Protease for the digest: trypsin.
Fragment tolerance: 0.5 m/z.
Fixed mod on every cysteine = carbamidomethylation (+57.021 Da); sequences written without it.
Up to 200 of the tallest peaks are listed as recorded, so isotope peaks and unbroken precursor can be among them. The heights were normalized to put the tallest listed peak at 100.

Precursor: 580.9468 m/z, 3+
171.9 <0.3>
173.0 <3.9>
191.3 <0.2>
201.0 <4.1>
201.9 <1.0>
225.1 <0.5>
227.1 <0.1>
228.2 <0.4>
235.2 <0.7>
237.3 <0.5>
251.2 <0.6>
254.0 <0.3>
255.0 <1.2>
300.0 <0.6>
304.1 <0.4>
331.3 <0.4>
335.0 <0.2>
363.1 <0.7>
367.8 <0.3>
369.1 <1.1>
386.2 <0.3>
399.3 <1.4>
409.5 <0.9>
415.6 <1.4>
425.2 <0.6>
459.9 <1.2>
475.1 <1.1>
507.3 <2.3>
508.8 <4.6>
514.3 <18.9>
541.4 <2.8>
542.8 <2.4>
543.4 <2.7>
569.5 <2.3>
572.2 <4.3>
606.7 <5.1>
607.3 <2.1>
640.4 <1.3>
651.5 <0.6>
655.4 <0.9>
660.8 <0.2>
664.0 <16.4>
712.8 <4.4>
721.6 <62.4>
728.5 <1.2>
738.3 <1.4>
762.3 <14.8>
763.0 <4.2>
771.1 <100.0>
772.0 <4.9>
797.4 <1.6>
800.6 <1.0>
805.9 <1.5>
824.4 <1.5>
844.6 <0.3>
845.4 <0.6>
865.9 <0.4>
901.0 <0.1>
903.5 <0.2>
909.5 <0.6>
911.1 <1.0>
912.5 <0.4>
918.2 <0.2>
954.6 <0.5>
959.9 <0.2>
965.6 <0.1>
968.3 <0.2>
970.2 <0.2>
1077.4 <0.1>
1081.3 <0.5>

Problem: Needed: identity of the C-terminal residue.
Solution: R = arginine.

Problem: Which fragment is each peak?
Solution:
y9^2+ 507.3
y10^2+ +A 542.8
y12^2+ +GA 606.7
y13^2+ +N 664.0
y14^2+ +D 721.6
y15^2+ +V 771.1
y15^3+ 514.3
b2 +SL 201.0
b11^2+ 541.4
y5-17 572.2
y15-18^2+ or y15-17^2+ 762.3

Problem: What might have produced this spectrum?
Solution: SLVDNGAATDHADKNGR
Confidence: 0.99

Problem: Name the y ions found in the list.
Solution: y9, y10, y12, y13, y14 and y15.

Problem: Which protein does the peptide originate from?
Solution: Protein TANC2 (TANC2, Q9HCD6), residues 1151 to 1167.

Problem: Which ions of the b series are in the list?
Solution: b2 and b11.

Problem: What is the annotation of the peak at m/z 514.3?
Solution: The m/z 514.3 peak is y15^3+, meaning the last 15 residues (VDNGAATDHADKNGR), charge 3+.